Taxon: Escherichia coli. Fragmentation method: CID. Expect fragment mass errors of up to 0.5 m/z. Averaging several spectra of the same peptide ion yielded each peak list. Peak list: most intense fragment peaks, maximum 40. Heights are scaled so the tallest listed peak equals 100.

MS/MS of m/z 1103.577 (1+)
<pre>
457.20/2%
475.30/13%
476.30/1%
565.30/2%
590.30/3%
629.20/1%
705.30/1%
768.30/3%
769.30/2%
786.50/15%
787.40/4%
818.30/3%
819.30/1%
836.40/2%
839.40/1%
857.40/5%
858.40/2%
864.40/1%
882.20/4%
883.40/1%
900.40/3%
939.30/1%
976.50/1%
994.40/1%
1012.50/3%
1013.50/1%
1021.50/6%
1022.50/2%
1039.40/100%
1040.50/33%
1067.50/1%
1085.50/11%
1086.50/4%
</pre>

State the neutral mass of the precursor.
1102.570 Da; that is (m/z − 1.00728) times 1.

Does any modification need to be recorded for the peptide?
Yes, the peptide has oxidation on M1.

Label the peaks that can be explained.
y5+ 475.30 | y6+ 590.30 | y8+ 786.50 | b9+ 900.40 | precursor-H2O+ 1085.50 | y5+ iso1 476.30 | y8+ iso1 787.40

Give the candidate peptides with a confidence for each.
- M[+15.9949]VAPVDGTIGK	0.99

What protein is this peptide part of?
PTS system glucose-specific EIIA component (crr, P69783), residues 60 to 70.

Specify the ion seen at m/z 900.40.
mz=900.40; ion=b9+; description=the first 9 residues (MVAPVDGTI), charge 1+

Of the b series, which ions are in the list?
b9.